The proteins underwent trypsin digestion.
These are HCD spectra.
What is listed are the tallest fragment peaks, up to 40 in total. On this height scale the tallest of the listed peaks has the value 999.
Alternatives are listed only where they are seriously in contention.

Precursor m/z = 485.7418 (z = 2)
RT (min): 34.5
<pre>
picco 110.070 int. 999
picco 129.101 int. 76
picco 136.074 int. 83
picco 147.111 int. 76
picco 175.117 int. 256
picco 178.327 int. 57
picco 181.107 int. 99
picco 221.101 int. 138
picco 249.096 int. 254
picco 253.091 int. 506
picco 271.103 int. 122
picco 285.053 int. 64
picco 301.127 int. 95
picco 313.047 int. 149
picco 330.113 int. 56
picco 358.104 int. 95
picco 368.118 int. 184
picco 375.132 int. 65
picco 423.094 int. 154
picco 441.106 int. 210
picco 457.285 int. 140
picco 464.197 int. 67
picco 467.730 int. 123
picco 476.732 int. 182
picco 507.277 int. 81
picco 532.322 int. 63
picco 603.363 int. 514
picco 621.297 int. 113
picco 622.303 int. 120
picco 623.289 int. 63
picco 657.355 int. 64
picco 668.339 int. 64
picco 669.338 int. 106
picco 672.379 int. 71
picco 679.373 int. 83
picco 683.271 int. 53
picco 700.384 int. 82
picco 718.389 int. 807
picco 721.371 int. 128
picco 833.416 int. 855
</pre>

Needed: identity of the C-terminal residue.
R (arginine).

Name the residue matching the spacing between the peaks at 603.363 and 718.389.
Gap of 115.026 observed, consistent with residue mass 115.027 for aspartate (D).

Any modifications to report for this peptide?
Negative.

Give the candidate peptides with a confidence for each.
HDDAMLLR
Posterior probability: 0.99

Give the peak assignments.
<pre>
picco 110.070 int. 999 [imm H]
picco 129.101 int. 76 [unknown]
picco 136.074 int. 83 [unknown]
picco 147.111 int. 76 [unknown]
picco 175.117 int. 256 [y1]
picco 178.327 int. 57 [unknown]
picco 181.107 int. 99 [unknown]
picco 221.101 int. 138 [unknown]
picco 249.096 int. 254 [unknown]
picco 253.091 int. 506 [b2]
picco 271.103 int. 122 [unknown]
picco 285.053 int. 64 [unknown]
picco 301.127 int. 95 [unknown]
picco 313.047 int. 149 [unknown]
picco 330.113 int. 56 [unknown]
picco 358.104 int. 95 [unknown]
picco 368.118 int. 184 [b3]
picco 375.132 int. 65 [unknown]
picco 423.094 int. 154 [unknown]
picco 441.106 int. 210 [unknown]
picco 457.285 int. 140 [unknown]
picco 464.197 int. 67 [unknown]
picco 467.730 int. 123 [unknown]
picco 476.732 int. 182 [precursor-H2O++]
picco 507.277 int. 81 [unknown]
picco 532.322 int. 63 [y4]
picco 603.363 int. 514 [y5]
picco 621.297 int. 113 [unknown]
picco 622.303 int. 120 [unknown]
picco 623.289 int. 63 [unknown]
picco 657.355 int. 64 [unknown]
picco 668.339 int. 64 [unknown]
picco 669.338 int. 106 [unknown]
picco 672.379 int. 71 [unknown]
picco 679.373 int. 83 [unknown]
picco 683.271 int. 53 [b6]
picco 700.384 int. 82 [y6-H2O]
picco 718.389 int. 807 [y6]
picco 721.371 int. 128 [unknown]
picco 833.416 int. 855 [y7]
</pre>

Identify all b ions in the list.
b2, b3 and b6.

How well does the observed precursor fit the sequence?
Calculation gives m/z 485.7424, hence an error of -1.2 ppm.

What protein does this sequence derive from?
Sec14-like protein (Rt10032_c07g3282, A0A511KH67, Rhodotorula toruloides), residues 41 to 48; number of other genes with the same peptide: 2.